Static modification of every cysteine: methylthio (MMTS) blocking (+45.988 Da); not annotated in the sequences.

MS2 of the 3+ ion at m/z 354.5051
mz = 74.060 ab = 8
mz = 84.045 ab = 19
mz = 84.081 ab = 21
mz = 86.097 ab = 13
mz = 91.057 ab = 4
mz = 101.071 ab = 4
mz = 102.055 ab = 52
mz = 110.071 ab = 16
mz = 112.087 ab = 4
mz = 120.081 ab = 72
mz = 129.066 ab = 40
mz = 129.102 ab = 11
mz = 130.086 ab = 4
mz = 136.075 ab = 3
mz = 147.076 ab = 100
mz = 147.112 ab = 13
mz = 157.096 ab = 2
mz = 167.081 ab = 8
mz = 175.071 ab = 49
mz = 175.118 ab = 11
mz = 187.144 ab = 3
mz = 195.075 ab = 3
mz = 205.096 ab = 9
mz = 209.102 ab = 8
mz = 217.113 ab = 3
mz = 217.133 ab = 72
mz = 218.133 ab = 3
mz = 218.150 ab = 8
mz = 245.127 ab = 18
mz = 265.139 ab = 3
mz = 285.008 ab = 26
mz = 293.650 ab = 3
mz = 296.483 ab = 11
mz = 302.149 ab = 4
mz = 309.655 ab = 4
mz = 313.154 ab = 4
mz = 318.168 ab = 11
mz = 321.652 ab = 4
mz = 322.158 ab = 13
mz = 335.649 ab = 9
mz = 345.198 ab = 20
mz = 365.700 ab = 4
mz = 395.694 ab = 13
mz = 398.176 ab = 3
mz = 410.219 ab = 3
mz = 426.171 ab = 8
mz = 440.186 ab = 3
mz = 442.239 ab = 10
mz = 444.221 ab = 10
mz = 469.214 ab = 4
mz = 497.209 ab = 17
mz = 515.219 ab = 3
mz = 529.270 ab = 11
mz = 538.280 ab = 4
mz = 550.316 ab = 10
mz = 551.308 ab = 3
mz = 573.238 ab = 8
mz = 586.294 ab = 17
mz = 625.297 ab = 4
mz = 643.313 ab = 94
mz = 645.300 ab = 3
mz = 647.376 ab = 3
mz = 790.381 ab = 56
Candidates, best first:
1. SSPFGGSSHAK: 0.99
Modified residues: none
Chemical formula: C45H68N14O16
Intensity explained: 67%
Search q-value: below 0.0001
Protein: Small ribosomal subunit protein uS12A (RPS23A, P0CX29)
Protein's organism: Saccharomyces cerevisiae
Measured neutral mass: 1060.493 Da
Order not shown by the fragments: S8-H9
Labelled peaks:
mz = 74.060 ab = 8 annotation = y1^2+
mz = 84.045 ab = 19 annotation = n/a
mz = 84.081 ab = 21 annotation = imm K-17
mz = 86.097 ab = 13 annotation = n/a
mz = 91.057 ab = 4 annotation = n/a
mz = 101.071 ab = 4 annotation = n/a
mz = 102.055 ab = 52 annotation = n/a
mz = 110.071 ab = 16 annotation = imm H
mz = 112.087 ab = 4 annotation = n/a
mz = 120.081 ab = 72 annotation = imm F
mz = 129.066 ab = 40 annotation = n/a
mz = 129.102 ab = 11 annotation = y1-18
mz = 130.086 ab = 4 annotation = y1-17
mz = 136.075 ab = 3 annotation = n/a
mz = 147.076 ab = 100 annotation = a2
mz = 147.112 ab = 13 annotation = y1
mz = 157.096 ab = 2 annotation = n/a
mz = 167.081 ab = 8 annotation = n/a
mz = 175.071 ab = 49 annotation = b2
mz = 175.118 ab = 11 annotation = n/a
mz = 187.144 ab = 3 annotation = n/a
mz = 195.075 ab = 3 annotation = n/a
mz = 205.096 ab = 9 annotation = internal FG
mz = 209.102 ab = 8 annotation = internal HA
mz = 217.113 ab = 3 annotation = n/a
mz = 217.133 ab = 72 annotation = internal PF-28
mz = 218.133 ab = 3 annotation = n/a
mz = 218.150 ab = 8 annotation = y2
mz = 245.127 ab = 18 annotation = internal PF
mz = 265.139 ab = 3 annotation = y5^2+
mz = 285.008 ab = 26 annotation = n/a
mz = 293.650 ab = 3 annotation = y6^2+
mz = 296.483 ab = 11 annotation = y9^3+
mz = 302.149 ab = 4 annotation = internal PFG
mz = 309.655 ab = 4 annotation = n/a
mz = 313.154 ab = 4 annotation = y7-18^2+
mz = 318.168 ab = 11 annotation = n/a
mz = 321.652 ab = 4 annotation = n/a
mz = 322.158 ab = 13 annotation = y7^2+
mz = 335.649 ab = 9 annotation = n/a
mz = 345.198 ab = 20 annotation = n/a
mz = 365.700 ab = 4 annotation = n/a
mz = 395.694 ab = 13 annotation = y8^2+
mz = 398.176 ab = 3 annotation = n/a
mz = 410.219 ab = 3 annotation = n/a
mz = 426.171 ab = 8 annotation = n/a
mz = 440.186 ab = 3 annotation = n/a
mz = 442.239 ab = 10 annotation = y4
mz = 444.221 ab = 10 annotation = y9^2+
mz = 469.214 ab = 4 annotation = n/a
mz = 497.209 ab = 17 annotation = n/a
mz = 515.219 ab = 3 annotation = b6-18
mz = 529.270 ab = 11 annotation = y5
mz = 538.280 ab = 4 annotation = n/a
mz = 550.316 ab = 10 annotation = n/a
mz = 551.308 ab = 3 annotation = n/a
mz = 573.238 ab = 8 annotation = n/a
mz = 586.294 ab = 17 annotation = y6
mz = 625.297 ab = 4 annotation = y7-18
mz = 643.313 ab = 94 annotation = y7
mz = 645.300 ab = 3 annotation = n/a
mz = 647.376 ab = 3 annotation = n/a
mz = 790.381 ab = 56 annotation = y8

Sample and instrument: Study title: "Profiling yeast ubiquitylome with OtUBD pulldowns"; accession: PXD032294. Sample organism: Saccharomyces cerevisiae. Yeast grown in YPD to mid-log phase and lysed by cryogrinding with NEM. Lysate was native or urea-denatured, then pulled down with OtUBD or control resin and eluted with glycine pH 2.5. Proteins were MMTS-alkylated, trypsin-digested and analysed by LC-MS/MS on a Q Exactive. Experimental condition: material: whole cell lysate, affinity pulldown eluate; medium: YPD; time: mid-exponential phase. The peptides result from digestion with trypsin. Spectra were acquired on Q Exactive.